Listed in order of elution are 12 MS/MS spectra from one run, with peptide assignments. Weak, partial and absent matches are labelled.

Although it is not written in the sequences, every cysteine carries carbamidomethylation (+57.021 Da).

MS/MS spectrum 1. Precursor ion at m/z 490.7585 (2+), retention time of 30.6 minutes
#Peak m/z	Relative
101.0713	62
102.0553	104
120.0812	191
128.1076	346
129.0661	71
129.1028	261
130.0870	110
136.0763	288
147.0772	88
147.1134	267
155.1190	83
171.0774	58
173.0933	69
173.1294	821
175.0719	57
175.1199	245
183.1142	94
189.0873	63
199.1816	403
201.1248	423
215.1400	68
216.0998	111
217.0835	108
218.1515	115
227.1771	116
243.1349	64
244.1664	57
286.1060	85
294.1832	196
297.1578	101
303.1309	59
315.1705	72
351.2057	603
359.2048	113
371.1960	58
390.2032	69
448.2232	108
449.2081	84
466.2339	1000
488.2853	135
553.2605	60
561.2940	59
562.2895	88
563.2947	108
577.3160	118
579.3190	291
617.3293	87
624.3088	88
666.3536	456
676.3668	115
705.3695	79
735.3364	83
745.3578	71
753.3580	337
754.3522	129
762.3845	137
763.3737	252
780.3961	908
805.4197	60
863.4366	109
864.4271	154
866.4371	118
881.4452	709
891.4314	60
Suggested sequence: VTNSLN[Deamidated]GFK
Estimated probability: 0.99
Modifications: deamidation on N6; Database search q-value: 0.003
Fragment assignments: {"Imm-F": 120.0812, "y1-H2O": 129.1028, "y1-NH3": 130.0870, "y1": 147.1134, "a2": 173.1294, "b2-H2O": 183.1142, "b2": 201.1248, "TN internal": 216.0998, "y2": 294.1832, "b3-H2O": 297.1578, "TNS internal": 303.1309, "b3": 315.1705, "y3": 351.2057, "y4-H2O": 448.2232, "y4-NH3": 449.2081, "y4": 466.2339, "y5-NH3": 562.2895, "y5": 579.3190, "y6": 666.3536, "y7-H2O": 762.3845, "y7-NH3": 763.3737, "y7": 780.3961, "y8-H2O": 863.4366, "y8-NH3": 864.4271, "y8": 881.4452}

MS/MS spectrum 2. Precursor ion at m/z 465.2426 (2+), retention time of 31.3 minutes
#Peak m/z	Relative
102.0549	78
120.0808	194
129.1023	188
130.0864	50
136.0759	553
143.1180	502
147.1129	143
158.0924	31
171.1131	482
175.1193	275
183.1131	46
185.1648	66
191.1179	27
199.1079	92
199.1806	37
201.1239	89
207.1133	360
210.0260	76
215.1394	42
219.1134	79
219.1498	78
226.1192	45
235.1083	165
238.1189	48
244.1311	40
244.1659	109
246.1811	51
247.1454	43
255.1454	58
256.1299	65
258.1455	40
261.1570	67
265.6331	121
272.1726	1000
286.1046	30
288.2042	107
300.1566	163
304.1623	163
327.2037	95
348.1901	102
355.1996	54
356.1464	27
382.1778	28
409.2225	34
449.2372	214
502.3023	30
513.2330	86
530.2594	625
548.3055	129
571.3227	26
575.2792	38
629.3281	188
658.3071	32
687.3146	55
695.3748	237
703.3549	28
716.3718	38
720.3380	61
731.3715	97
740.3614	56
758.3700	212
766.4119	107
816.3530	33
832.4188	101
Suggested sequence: GLEVPEER with an M+1 precursor
Estimated probability: 0.99
Modifications: none; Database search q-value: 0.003
Fragment assignments: {"Imm-E": 102.0549, "a2": 143.1180, "y1-NH3": 158.0924, "b2": 171.1131, "y1": 175.1193, "y4++": 265.6331, "b3": 300.1566, "y2": 304.1623, "PEE internal": 356.1464, "y4-NH3": 513.2330, "y4": 530.2594, "y5": 629.3281, "y6-H2O": 740.3614, "y6": 758.3700}

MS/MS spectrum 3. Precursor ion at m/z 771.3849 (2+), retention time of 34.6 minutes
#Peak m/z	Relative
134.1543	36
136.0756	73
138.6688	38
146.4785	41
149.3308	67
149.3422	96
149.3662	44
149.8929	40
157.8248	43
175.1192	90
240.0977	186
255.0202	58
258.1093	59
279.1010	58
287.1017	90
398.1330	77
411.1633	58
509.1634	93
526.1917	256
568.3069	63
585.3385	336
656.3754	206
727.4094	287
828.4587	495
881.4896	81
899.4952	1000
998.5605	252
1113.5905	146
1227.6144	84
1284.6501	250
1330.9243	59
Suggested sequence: EQGNN[Deamidated]VATAAPALER
Estimated probability: 0.98
Modifications: deamidation on N5; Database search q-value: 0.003
Fragment assignments: {"y1": 175.1192, "b2-H2O": 240.0977, "b2": 258.1093, "b4-H2O": 411.1633, "b5-H2O": 526.1917, "y5-NH3": 568.3069, "y5": 585.3385, "y6": 656.3754, "y7": 727.4094, "y8": 828.4587, "y9-H2O": 881.4896, "y9": 899.4952, "y10": 998.5605, "y11": 1113.5905, "y12": 1227.6144, "y13": 1284.6501}

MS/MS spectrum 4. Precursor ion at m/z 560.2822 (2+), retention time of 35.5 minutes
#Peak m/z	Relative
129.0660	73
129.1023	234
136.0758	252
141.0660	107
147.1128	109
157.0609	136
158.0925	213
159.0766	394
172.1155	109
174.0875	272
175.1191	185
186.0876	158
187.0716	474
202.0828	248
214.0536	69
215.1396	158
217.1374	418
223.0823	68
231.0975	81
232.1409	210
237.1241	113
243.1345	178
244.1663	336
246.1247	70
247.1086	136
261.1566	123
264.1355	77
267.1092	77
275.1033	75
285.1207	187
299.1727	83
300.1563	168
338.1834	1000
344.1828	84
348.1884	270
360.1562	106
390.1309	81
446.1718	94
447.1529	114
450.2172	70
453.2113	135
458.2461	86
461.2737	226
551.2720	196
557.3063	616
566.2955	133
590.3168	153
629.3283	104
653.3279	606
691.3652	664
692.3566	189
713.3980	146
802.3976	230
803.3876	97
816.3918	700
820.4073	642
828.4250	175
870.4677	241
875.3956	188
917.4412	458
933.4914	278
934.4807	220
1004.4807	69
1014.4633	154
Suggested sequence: N[Deamidated]ALETELSNK
Estimated probability: 0.95
Modifications: deamidation on N1; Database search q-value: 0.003
Fragment assignments: {"y1-H2O": 129.1023, "y1": 147.1128, "a2": 159.0766, "b2": 187.0716, "y2": 261.1566, "b3": 300.1563, "LET internal": 344.1828, "y3": 348.1884, "y8-H2O++": 458.2461, "y4": 461.2737, "parent-H2O++": 551.2720, "y5": 590.3168, "y6": 691.3652, "y7-H2O": 802.3976, "y7-NH3": 803.3876, "y7": 820.4073, "y8": 933.4914}

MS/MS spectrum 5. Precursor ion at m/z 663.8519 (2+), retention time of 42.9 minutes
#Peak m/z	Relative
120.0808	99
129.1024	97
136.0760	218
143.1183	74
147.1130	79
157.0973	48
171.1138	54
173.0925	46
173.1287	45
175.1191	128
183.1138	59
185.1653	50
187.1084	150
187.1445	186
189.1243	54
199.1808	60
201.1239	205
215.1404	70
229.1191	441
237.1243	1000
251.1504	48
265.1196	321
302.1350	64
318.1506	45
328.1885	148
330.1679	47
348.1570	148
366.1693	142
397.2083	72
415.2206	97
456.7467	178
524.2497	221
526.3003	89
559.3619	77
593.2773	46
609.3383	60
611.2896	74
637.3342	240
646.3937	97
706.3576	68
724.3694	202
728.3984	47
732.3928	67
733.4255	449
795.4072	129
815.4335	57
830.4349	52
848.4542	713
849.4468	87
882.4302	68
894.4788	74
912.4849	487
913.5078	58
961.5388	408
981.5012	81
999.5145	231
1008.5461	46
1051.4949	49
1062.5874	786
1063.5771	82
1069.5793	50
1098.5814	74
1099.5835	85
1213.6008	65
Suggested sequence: LDVSPSTTHISAV
Estimated probability: 0.99
Modifications: none; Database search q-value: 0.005
Fragment assignments: {"y2-H2O": 171.1138, "y2": 189.1243, "a2": 201.1239, "b2": 229.1191, "DVS internal": 302.1350, "b3": 328.1885, "b4-H2O": 397.2083, "b4": 415.2206, "y9++": 456.7467, "PSTTH internal": 524.2497, "y5": 526.3003, "y6-H2O": 609.3383, "PSTTHI internal": 637.3342, "y7": 728.3984, "y8": 815.4335, "y9-H2O": 894.4788, "y9": 912.4849, "y10-H2O": 981.5012, "y10": 999.5145, "y11": 1098.5814, "y11 iso1": 1099.5835, "y12": 1213.6008}

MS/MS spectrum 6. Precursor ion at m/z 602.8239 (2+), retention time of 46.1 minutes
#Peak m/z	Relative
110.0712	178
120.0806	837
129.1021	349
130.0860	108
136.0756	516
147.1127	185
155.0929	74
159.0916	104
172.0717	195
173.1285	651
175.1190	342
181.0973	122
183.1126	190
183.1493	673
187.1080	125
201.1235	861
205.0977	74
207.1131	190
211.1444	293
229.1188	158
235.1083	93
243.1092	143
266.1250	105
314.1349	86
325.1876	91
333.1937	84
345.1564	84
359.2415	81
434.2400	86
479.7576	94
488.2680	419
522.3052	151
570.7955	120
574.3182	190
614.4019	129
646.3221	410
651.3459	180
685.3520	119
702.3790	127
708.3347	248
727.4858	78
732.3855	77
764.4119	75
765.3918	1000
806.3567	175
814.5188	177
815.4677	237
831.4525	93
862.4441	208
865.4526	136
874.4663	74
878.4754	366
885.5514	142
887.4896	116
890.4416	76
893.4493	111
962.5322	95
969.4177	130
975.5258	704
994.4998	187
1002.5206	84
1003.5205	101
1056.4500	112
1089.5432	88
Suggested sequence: EVPLNEYALR with an M+1 precursor
Estimated probability: 0.99
Modifications: none; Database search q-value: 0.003
Fragment assignments: {"Imm-Y": 136.0756, "y1": 175.1190, "a2": 201.1235, "b2": 229.1188, "PLN internal": 325.1876, "y3": 359.2415, "y8-NH3++": 479.7576, "y8++": 488.2680, "y4": 522.3052, "y5": 651.3459, "y6": 765.3918, "y7": 878.4754, "y8": 975.5258}

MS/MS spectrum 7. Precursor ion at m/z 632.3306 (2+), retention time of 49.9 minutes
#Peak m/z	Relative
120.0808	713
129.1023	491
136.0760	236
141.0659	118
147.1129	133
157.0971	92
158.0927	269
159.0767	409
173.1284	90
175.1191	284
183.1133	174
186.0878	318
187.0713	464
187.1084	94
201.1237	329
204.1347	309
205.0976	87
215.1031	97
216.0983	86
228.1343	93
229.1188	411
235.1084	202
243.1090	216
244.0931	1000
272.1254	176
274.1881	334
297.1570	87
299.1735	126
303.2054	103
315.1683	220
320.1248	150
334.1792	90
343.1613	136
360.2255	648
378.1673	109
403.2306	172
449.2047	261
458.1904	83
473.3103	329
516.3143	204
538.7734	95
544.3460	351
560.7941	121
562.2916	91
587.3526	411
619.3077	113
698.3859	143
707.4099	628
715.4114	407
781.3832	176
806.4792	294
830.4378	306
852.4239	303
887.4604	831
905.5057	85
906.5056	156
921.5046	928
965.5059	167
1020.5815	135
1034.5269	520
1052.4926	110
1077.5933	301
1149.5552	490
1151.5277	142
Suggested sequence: IDFGDQALEVR with an M+1 precursor
Estimated probability: 0.99
Modifications: none; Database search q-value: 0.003
Fragment assignments: {"Imm-F": 120.0808, "y1-NH3": 158.0927, "y1": 175.1191, "a2": 201.1237, "b2": 229.1188, "y2": 274.1881, "DFG internal": 320.1248, "y3": 403.2306, "y4": 516.3143, "y5": 587.3526, "y6-NH3": 698.3859, "y6": 715.4114, "y7": 830.4378, "y8": 887.4604, "y9": 1034.5269, "y10": 1149.5552}

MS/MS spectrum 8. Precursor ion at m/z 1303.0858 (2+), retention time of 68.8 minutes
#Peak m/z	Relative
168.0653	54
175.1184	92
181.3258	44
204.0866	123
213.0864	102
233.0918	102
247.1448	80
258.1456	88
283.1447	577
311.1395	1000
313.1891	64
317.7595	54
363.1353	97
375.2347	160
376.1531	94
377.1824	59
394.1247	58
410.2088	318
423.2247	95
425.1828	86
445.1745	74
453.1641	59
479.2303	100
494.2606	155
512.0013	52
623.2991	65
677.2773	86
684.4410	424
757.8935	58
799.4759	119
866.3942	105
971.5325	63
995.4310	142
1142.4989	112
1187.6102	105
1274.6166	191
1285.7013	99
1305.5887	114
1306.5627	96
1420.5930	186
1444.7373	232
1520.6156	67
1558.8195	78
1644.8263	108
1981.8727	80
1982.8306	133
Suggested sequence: YFVVN[Deamidated]PNYSVDYFENEEAFEK with an M+1 precursor
Estimated probability: 0.35
Lower-ranked matches: YFVVNPN[Deamidated]YSVDYFENEEAFEK with an M+1 precursor, 0.35; YFVVNPNYSVDYFENEEAFEK with an M+2 precursor, 0.20
Fragment assignments (top candidate): {"N[Deamidated]P internal": 213.0864, "FV internal": 247.1448, "y2-H2O": 258.1456, "a2": 283.1447, "b2": 311.1395, "b3": 410.2088, "y3": 423.2247, "y4": 494.2606, "y5": 623.2991, "y7": 866.3942, "y8": 995.4310, "y9": 1142.4989, "y11": 1420.5930, "b16": 1981.8727}

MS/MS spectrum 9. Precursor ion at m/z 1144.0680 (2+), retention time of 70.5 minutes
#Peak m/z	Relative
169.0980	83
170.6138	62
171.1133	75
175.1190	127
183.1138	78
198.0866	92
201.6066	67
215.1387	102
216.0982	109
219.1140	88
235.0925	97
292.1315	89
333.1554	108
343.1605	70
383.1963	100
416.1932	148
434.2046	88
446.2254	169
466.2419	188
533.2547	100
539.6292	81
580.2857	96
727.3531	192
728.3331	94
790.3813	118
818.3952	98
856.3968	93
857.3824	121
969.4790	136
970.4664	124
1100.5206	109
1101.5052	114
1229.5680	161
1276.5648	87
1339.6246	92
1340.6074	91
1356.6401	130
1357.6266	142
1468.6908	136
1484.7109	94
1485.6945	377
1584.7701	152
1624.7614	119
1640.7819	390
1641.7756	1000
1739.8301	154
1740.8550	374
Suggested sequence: FANTLVGVQQQ[Deamidated]MLEFNQYR
Estimated probability: 0.70
Lower-ranked matches: FANTLVGVQQQMLEFN[Deamidated]QYR, 0.20
Fragment assignments (top candidate): {"y1": 175.1190, "NT-H2O internal": 198.0866, "TL internal": 215.1387, "NT internal": 216.0982, "b2": 219.1140, "QY internal": 292.1315, "b3": 333.1554, "b4-H2O": 416.1932, "b4": 434.2046, "y3": 466.2419, "y4": 580.2857, "y5": 727.3531, "y6": 856.3968, "y7": 969.4790, "y8": 1100.5206, "y9": 1229.5680, "y10-H2O": 1339.6246, "y10-NH3": 1340.6074, "y10": 1357.6266, "y11": 1485.6945, "y12": 1584.7701, "y13-NH3": 1624.7614, "y13": 1641.7756, "y14": 1740.8550}

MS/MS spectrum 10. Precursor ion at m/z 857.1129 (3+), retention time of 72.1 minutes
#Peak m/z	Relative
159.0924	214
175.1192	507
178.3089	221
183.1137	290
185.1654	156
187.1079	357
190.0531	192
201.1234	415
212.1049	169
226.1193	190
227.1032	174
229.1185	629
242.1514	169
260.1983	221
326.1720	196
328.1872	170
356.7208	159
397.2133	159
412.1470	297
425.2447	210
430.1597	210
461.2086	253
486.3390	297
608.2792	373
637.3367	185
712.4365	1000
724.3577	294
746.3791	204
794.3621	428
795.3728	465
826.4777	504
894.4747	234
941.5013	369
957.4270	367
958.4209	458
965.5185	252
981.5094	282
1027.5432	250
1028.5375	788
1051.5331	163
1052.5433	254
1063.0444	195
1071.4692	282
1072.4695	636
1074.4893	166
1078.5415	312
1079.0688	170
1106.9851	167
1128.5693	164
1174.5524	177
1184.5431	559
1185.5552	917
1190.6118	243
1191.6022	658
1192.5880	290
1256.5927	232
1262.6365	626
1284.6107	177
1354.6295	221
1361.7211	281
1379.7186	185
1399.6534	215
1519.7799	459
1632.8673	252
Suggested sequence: LDVSPSTTHISAVAYSNNPEVVLR
Estimated probability: 0.90
Modifications: none; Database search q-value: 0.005
Fragment assignments: {"y1": 175.1192, "a2": 201.1234, "b2": 229.1185, "AVA internal": 242.1514, "PEV internal": 326.1720, "b3": 328.1872, "y6++": 356.7208, "b4-H2O": 397.2133, "y4": 486.3390, "y6": 712.4365, "y7": 826.4777, "y9": 1027.5432, "b10": 1051.5331, "y10": 1190.6118, "b12-H2O": 1191.6022, "b14-H2O": 1361.7211, "b14": 1379.7186}

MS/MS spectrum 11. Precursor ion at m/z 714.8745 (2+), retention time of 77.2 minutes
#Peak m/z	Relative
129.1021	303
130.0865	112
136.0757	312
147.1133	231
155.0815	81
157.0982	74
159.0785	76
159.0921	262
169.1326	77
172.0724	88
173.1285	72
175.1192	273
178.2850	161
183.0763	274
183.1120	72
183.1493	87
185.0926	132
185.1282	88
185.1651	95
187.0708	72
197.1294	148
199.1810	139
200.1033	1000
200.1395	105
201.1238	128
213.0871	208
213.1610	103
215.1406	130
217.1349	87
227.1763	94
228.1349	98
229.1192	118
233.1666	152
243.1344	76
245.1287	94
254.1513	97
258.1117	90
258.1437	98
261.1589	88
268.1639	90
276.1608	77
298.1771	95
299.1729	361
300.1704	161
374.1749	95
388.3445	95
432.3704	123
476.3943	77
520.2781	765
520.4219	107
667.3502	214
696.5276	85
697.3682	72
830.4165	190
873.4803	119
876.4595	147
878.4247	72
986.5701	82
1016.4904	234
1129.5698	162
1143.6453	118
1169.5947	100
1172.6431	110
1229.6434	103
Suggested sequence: AQVLWYFPFEK with an M+1 precursor
Estimated probability: 0.99
Modifications: none; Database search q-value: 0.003
Fragment assignments: {"y1-H2O": 129.1021, "y1-NH3": 130.0865, "Imm-Y": 136.0757, "y1": 147.1133, "Imm-W": 159.0921, "b2-NH3": 183.0763, "VL-CO internal": 185.1651, "b2": 200.1033, "QV-CO internal": 200.1395, "VL internal": 213.1610, "FP-CO internal": 217.1349, "QV internal": 228.1349, "FP internal": 245.1287, "y2-H2O": 258.1437, "b3": 299.1729, "LW internal": 300.1704, "PFE internal": 374.1749, "y4": 520.2781, "y5": 667.3502, "y6": 830.4165, "y7": 1016.4904, "y8": 1129.5698}

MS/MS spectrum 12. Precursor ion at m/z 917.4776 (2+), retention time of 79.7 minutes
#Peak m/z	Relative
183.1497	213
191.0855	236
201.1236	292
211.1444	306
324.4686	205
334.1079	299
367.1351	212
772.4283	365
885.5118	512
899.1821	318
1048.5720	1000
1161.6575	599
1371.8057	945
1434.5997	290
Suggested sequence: DMSEPILYLQQ[Deamidated]VLQR
Estimated probability: 0.30
Lower-ranked matches: DMSEPILYLQ[Deamidated]QVLQR, 0.30; DMSEPILYLQQVLQ[Deamidated]R, 0.25
Fragment assignments (top candidate): {"PI-CO internal": 183.1497, "PI internal": 211.1444, "b3": 334.1079, "y6": 772.4283, "y7": 885.5118, "y8": 1048.5720, "y9": 1161.6575, "y11": 1371.8057}

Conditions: Sample conditions: organism: Diploria labyrinthiformis; material: coral nubbin (tissue with skeleton). Digestion protease: trypsin. Spectra were acquired on Orbitrap Fusion Lumos.